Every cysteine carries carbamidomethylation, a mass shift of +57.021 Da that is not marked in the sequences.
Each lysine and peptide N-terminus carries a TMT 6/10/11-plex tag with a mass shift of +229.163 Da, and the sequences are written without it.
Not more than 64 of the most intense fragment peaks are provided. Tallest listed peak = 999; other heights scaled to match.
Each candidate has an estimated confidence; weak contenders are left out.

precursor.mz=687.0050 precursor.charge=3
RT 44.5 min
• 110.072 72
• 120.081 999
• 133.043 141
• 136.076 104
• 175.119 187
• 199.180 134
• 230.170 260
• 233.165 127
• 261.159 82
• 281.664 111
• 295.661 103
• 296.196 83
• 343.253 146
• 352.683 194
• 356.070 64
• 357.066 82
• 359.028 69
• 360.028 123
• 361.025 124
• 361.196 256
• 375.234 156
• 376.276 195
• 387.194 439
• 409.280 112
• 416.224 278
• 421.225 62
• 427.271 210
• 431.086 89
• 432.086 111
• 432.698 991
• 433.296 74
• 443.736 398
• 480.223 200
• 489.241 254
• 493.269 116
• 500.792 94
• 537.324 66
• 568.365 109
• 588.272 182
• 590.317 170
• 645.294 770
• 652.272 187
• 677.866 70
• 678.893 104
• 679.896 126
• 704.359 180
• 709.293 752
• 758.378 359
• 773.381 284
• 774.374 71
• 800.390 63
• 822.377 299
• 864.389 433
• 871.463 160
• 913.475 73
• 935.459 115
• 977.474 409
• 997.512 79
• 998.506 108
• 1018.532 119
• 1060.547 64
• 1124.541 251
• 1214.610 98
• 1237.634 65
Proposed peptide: M(ox)NVNCLFLIGGDGTM(ox)R
Est. probability: 99%
Calculated mass: 2057.9899 Da; Mass error: +1.6 ppm; Cleavages seen: 10 of 15; Precursor neutral mass: 2057.993 Da; Order taken from the database: M1-V3, G11-D12, G13-M15
Fragment annotation: immonium F 120.081; immonium C(cam) 133.043; y1 175.119; cleaved tag 230.170; y4-CH4SO 416.224; y4 480.223; y6-CH4SO 588.272; b3 590.317; y7-CH4SO 645.294; y6 652.272; b4 704.359; y7 709.293; y8-CH4SO 758.378; b5-CH4SO 800.390; y8 822.377; b5 864.389; y9-CH4SO 871.463; b6-CH4SO 913.475; y9 935.459; b6 977.474; y10-CH4SO 1018.532; b7-CH4SO 1060.547; b7 1124.541; b8 1237.634

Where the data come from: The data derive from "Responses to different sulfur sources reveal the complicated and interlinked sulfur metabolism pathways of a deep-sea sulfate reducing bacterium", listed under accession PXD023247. The origin of the sample is Oceanidesulfovibrio marinus. Sample conditions: run type: fraction series; strain: CS1; material: cells. Peptides were generated by digestion with trypsin. The peptide ions were fragmented by HCD; the mass spectrometer was Q Exactive Plus.